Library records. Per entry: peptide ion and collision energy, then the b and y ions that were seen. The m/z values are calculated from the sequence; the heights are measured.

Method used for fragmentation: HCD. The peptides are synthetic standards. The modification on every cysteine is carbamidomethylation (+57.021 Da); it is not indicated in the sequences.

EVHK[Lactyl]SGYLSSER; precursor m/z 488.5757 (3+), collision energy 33
175.119 15 y1
196.100 1 y3²⁺
229.118 1 b2
239.616 1 y4²⁺
296.158 1 y5²⁺
304.162 7 y2
327.166 1 b5²⁺
355.677 1 b6²⁺
366.177 7 b3
377.690 1 y6²⁺
391.194 20 y3
406.201 1 y7²⁺
437.209 1 b7²⁺
478.226 100 y4
537.267 1 b9²⁺
566.293 6 b4
591.310 36 y5
618.304 2 y10²⁺
645.304 3 b11²⁺
653.325 4 b5
710.347 14 b6
754.373 3 y6
811.394 2 y7
873.410 15 b7
898.427 1 y8
986.494 1 b8
1098.543 1 y9

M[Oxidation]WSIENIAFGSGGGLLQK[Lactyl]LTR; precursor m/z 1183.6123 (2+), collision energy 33
175.119 14 y1
276.167 9 y2
334.122 48 b2
389.251 8 y3
421.154 20 b3
534.238 3 b4
589.367 10 y4
663.281 8 b5
717.425 13 y5
777.324 6 b6
830.509 10 y6
890.408 7 b7
943.594 3 y7
961.445 2 b8
1000.615 4 y8
1057.636 11 y9
1114.658 25 y10
1201.690 23 y11
1258.711 74 y12
1405.780 60 y13
1476.817 100 y14
1589.901 19 y15
1703.944 19 y16
1832.986 12 y17
1946.071 5 y18

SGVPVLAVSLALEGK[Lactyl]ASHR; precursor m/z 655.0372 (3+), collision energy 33
145.061 11 b2
175.119 41 y1
244.129 26 b3
312.178 13 y2
341.182 4 b4
364.196 7 y6²⁺
399.210 26 y3
470.247 35 y4
485.259 12 y8²⁺
520.778 10 y9²⁺
577.320 8 y10²⁺
620.836 34 y11²⁺
670.363 43 y5
670.370 43 y12²⁺
705.889 45 y13²⁺
727.385 100 y6
762.431 82 y14²⁺
811.965 12 y15²⁺
856.427 100 y7
860.491 36 y16²⁺
969.511 80 y8
1040.548 97 y9
1153.632 33 y10
1240.664 87 y11
1339.733 30 y12
1410.770 25 y13
1523.854 14 y14
1564.895 3 b16

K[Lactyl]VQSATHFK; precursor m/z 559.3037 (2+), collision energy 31
147.113 16 y1
258.145 1 b4²⁺
266.648 1 y4²⁺
294.181 26 y2
300.192 55 b2
302.166 1 y5²⁺
344.187 1 b6²⁺
409.711 3 y7²⁺
412.717 3 b7²⁺
428.250 16 b3
431.240 22 y3
486.251 2 b8²⁺
515.282 4 b4
532.288 18 y4
586.320 1 b5
603.325 13 y5
687.367 3 b6
690.357 57 y6
818.416 100 y7
824.426 5 b7
917.484 28 y8
971.495 4 b8

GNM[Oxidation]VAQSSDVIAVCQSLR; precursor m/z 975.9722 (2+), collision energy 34
172.072 12 b2
175.119 25 y1
288.203 10 y2
319.107 100 b3
375.235 9 y3
418.175 15 b4
489.213 12 b5
503.294 9 y4

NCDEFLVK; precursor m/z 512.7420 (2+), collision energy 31
147.113 100 y1
246.181 53 y2
275.081 11 b2
318.192 1 y5²⁺
359.265 20 y3
390.108 6 b3
455.721 9 y7²⁺
506.334 18 y4
519.150 2 b4
635.376 30 y5
750.403 46 y6
779.303 2 b6
878.371 1 b7
910.434 10 y7

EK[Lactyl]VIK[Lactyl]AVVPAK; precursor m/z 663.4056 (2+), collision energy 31
147.113 42 y1
218.150 6 y2
315.203 100 y3
330.166 86 b2
407.239 5 b6²⁺
414.271 41 y4
429.234 22 b3
449.292 11 y8²⁺
513.340 11 y5
542.318 2 b4
584.377 26 y6
742.435 1 b5
784.493 35 y7
813.472 34 b6
897.577 22 y8
912.540 3 b7
996.645 21 y9

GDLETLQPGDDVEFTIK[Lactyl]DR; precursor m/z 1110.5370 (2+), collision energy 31
173.056 1 b2
175.119 8 y1
286.140 10 b3
290.146 5 y2
415.182 7 b4
490.262 8 y3
516.230 18 b5
603.346 3 y4
629.314 17 b6
704.394 5 y5
732.354 5 y12²⁺
757.373 10 b7
796.384 1 y13²⁺
851.462 6 y6
854.425 1 b8
965.968 1 b17²⁺
980.505 10 y7
1023.481 1 b18²⁺
1024.513 1 y17²⁺
1079.573 8 y8
1194.600 4 y9
1240.569 1 b12
1309.627 3 y10
1366.649 4 y11
1463.701 100 y12
1591.760 6 y13
1704.844 1 y14
1805.892 1 y15